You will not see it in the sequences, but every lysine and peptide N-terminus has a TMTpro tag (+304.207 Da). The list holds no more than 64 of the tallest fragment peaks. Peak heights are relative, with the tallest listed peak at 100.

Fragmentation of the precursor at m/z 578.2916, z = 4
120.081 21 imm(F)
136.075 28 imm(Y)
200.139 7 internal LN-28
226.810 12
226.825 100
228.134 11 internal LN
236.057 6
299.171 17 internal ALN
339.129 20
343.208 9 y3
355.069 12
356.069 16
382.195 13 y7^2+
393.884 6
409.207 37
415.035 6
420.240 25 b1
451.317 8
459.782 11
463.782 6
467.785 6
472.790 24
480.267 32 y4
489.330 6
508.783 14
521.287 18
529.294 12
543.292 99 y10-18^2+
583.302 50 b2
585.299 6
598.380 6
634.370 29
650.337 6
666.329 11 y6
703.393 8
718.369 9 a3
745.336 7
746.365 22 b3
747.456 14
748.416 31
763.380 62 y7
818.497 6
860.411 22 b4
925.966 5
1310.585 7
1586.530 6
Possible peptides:
- DYYNFEALNIPADHPAR, 99%
Elemental formula: C99[13C]7H153N25[15N]2O31
Theoretical neutral mass: 2309.1401 Da
Mass error: -1.2 ppm
Matched intensity: 49%
Bonds covered: 8 of 16
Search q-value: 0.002
Measured neutral mass: 2309.137 Da

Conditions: The sample was obtained from Bdellovibrio bacteriovorus HD100. Recorded for this sample: strain: HD100 and K-12 MG1655; material: cell pellet; genotype: wild type; medium: Ca/HEPES buffer. The proteins were cleaved with trypsin. The peptides were measured on Orbitrap Fusion Lumos.